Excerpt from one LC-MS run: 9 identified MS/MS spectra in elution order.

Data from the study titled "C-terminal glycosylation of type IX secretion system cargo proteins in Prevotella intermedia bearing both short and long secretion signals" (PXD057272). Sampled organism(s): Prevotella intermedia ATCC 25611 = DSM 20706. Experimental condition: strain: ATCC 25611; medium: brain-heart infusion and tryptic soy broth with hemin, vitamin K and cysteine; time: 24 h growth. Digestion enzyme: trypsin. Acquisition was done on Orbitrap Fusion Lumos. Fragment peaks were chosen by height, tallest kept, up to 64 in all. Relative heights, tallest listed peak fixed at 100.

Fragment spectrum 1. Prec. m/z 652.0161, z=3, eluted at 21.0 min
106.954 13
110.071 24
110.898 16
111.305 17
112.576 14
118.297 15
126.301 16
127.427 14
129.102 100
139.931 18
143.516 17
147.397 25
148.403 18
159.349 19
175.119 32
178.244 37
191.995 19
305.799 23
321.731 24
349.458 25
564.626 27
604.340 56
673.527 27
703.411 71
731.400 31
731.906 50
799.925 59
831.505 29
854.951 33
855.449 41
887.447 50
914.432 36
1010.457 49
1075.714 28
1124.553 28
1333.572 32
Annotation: immonium H 110.07, y1 175.12, y5 604.34, y6 703.41, y13(2+) 731.40, y13(2+) isotope 731.91, y14(2+) 799.93, y7 831.51, y15-H2O(2+) 854.95, y15-NH3(2+) 855.45, b9 1010.46
Possible sequences:
* VQQHGTTEEIKVEATKR (very likely, 90%)

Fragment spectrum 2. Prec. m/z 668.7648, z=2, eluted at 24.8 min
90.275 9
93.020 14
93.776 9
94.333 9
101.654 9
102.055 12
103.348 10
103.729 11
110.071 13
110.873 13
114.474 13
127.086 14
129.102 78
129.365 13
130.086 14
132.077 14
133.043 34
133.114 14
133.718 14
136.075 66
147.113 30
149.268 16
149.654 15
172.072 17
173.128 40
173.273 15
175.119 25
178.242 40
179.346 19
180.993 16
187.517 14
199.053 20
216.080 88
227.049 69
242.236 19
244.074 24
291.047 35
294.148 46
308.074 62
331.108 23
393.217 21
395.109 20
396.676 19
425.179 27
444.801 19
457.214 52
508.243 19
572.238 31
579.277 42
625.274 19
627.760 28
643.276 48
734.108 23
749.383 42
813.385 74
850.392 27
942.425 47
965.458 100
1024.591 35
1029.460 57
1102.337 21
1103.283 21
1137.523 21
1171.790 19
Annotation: immonium E 102.06, y1-H2O 129.10, y1-NH3 130.09, a1 133.04, immonium Y 136.08, y1 147.11, b2-CH4SO 244.07, y2 294.15, b2 308.07, b3-CH4SO 331.11, y3-CH4SO 393.22, b3 395.11, y3 457.21, y4-CH4SO 508.24, y4 572.24, y5-CH4SO 579.28, y5-H2O 625.27, y5 643.28, y7-CH4SO 749.38, y7 813.39, y8 942.43, y9-CH4SO 965.46, y9 1029.46
Possible sequences:
* C[+57.0215]M[+15.9949]SEGIADYM[+15.9949]K (near certain, 99%)

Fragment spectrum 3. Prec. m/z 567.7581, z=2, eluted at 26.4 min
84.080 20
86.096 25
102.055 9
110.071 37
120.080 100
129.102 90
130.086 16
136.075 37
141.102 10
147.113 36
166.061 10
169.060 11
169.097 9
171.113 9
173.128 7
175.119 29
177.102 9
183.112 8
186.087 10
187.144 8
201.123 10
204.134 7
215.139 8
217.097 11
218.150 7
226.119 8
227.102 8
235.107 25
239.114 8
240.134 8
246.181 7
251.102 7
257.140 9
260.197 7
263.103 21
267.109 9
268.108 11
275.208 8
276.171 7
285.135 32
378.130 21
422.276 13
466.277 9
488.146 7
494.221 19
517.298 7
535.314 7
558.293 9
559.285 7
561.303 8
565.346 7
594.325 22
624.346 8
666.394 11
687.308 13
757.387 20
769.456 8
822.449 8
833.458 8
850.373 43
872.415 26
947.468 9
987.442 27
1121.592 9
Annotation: immonium K-NH3 84.08, immonium F 120.08, y1-H2O 129.10, y1-NH3 130.09, immonium Y 136.08, y1 147.11, a2 235.11, b2 263.10, y2 275.21, b3 378.13, y3 422.28, y8(2+) 494.22, y5 594.33, y6 757.39, y7 872.42, y8 987.44
Possible sequences:
* FDDYGDFKK (near certain, 99%)

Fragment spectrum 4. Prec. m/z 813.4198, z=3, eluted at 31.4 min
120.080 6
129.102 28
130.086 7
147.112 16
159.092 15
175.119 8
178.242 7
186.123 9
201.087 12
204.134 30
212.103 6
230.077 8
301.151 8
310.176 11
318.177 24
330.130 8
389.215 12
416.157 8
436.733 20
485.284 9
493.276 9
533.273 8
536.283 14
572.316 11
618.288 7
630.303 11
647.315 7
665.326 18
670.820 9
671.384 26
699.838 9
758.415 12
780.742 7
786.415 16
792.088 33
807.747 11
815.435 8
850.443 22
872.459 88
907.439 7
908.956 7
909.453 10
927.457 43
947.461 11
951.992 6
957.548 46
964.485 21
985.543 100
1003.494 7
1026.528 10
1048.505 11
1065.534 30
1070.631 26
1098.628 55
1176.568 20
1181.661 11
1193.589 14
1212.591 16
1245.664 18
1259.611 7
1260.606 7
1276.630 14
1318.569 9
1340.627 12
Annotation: immonium F 120.08, y1-H2O 129.10, y1-NH3 130.09, y1 147.11, y2-H2O 186.12, y2 204.13, y3-NH3 301.15, y3 318.18, y4 389.22, b9(2+) 436.73, b4 485.28, b10(2+) 493.28, y10(2+) 533.27, y5 536.28, b5 572.32, y6-H2O 647.32, y6 665.33, y12(2+) 670.82, b6 671.38, b7 758.42, precursor-CH4SO(3+) 792.09, precursor-NH3(3+) 807.75, b8 815.44, y8 850.44, b9 872.46, y9-NH3 947.46, b18(2+) 951.99, a10 957.55, y9 964.49, b10 985.54, y10-NH3 1048.51, y10 1065.53, a11 1070.63, b11 1098.63, y11-NH3 1176.57, b12-CH4SO 1181.66, y11 1193.59, b12 1245.66, y12-CH4SO 1276.63, y12 1340.63
Possible sequences:
* RNTLSVSGGLLM[+15.9949]QTNGKEFANGK (near certain, 99%)
Apparently also in the isolation window: NDWGEVPNKYDYK/2 at m/z 814.37, with b2 230.08, y2 310.18, b3 416.16, y7 927.46, y8 1026.53, y10 1212.59, b11 1318.57

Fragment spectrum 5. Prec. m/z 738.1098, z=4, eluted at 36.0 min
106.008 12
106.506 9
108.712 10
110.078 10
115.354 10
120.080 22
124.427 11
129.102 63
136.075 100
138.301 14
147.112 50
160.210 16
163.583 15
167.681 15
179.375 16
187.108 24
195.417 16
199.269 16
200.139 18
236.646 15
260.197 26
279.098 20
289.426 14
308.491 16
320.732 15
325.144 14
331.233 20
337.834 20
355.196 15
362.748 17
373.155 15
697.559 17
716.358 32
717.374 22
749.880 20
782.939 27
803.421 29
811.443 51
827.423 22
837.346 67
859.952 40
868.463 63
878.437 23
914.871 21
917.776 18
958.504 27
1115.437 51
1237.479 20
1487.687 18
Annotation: y1-H2O 129.10, immonium Y 136.08, y1 147.11, y2 260.20, internal YD 279.10, y3 331.23, internal PQM[+15.9949] 373.16, y13(2+) 782.94, y14(2+) 811.44, b7 837.35, y15-NH3(2+) 859.95, y15(2+) 868.46, b9 1115.44
Possible sequences:
* YPQM[+15.9949]ATEYDVNGSYENEKIKELALK (very likely, 90%)

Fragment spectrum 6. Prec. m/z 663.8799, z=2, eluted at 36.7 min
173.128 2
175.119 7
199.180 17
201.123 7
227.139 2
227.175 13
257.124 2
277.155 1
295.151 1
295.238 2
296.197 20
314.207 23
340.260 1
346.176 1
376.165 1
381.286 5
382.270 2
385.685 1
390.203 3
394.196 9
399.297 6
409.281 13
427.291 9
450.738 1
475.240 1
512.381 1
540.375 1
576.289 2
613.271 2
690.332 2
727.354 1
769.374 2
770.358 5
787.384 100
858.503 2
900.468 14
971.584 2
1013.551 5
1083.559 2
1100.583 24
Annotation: internal LS-CO 173.13, y1 175.12, a2 199.18, internal LS 201.12, b2 227.18, y2-NH3 295.15, b3-H2O 296.20, b3 314.21, y6-NH3(2+) 385.69, y6(2+) 394.20, a4 399.30, b4-H2O 409.28, b4 427.29, y7(2+) 450.74, y3 475.24, a5 512.38, b5 540.38, y4 576.29, internal PNTYH 613.27, y5 690.33, y6-H2O 769.37, y6-NH3 770.36, y6 787.38, y7 900.47, y8 1013.55, y9-NH3 1083.56, y9 1100.58
Possible sequences:
* LLSLIPNTYHR (near certain, 99%)

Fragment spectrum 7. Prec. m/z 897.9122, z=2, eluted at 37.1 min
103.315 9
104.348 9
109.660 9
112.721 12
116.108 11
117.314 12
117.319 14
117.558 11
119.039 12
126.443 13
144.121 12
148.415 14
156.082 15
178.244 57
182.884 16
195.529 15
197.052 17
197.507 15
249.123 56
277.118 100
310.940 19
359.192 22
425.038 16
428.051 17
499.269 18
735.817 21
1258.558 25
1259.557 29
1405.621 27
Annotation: a2 249.12, b2 277.12, y3 359.19, y12 1258.56, y12 isotope 1259.56, y13 1405.62
Possible sequences:
* [+42.0106]-AYLFSSESVSEGHPDK (very likely, 90%)

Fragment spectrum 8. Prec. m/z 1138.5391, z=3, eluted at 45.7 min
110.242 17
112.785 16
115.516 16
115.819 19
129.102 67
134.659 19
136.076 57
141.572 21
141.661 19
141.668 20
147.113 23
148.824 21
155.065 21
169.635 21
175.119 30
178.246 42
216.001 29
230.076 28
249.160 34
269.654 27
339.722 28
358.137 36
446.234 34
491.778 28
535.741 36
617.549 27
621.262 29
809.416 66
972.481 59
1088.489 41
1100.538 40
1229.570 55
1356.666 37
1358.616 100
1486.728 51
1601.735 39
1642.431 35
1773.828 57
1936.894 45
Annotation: immonium Y 136.08, y1 175.12, b2 230.08, b3 358.14, y4 446.23, b10-H2O(2+) 535.74, y7 809.42, y8 972.48, b10 1088.49, y9 1100.54, y10 1229.57, y23(2+) 1356.67, y11 1358.62, y12 1486.73, y13 1601.74, y15 1773.83, y16 1936.89
Possible sequences:
* DNQTDKDGTLIYLYATDKEEQYSYIEAAR (near certain, 99%)

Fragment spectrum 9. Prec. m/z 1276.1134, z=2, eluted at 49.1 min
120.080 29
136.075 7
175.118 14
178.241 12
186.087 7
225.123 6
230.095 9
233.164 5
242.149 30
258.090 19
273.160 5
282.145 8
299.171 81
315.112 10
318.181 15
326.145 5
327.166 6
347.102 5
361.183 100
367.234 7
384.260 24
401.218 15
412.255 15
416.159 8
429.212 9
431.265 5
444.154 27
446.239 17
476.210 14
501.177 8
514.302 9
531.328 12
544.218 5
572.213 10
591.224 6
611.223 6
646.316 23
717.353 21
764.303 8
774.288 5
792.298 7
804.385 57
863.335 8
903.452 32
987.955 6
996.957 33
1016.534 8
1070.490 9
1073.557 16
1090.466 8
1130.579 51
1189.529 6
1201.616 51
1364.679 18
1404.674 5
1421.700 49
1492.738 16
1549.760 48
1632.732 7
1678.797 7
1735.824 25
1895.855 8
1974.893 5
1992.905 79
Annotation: immonium F 120.08, immonium Y 136.08, y1 175.12, internal QG 186.09, b2-NH3 225.12, internal PC[+57.0215]-CO 230.10, b2 242.15, internal PC[+57.0215] 258.09, b3-NH3 282.15, b3 299.17, internal PC[+57.0215]G 315.11, internal GLF 318.18, internal C[+57.0215]GE 347.10, y3 361.18, a4 384.26, b4 412.26, internal PC[+57.0215]GE 444.15, internal QGLF 446.24, y4 476.21, internal PC[+57.0215]GEG 501.18, internal PC[+57.0215]GEGA 572.21, y6 646.32, y7 717.35, y8 804.39, y9 903.45, y21-H2O(2+) 987.96, y21(2+) 996.96, y10 1016.53, y22(2+) 1070.49, y11 1073.56, y12 1130.58, y13 1201.62, y14 1364.68, y15-NH3 1404.67, y15 1421.70, y16 1492.74, y17 1549.76, y18 1678.80, y19 1735.82, y20 1895.86, y21-H2O 1974.89, y21 1992.91
Possible sequences:
* LQGLFPC[+57.0215]GEGAGYAGGIVSAGIDGER (near certain, 99%)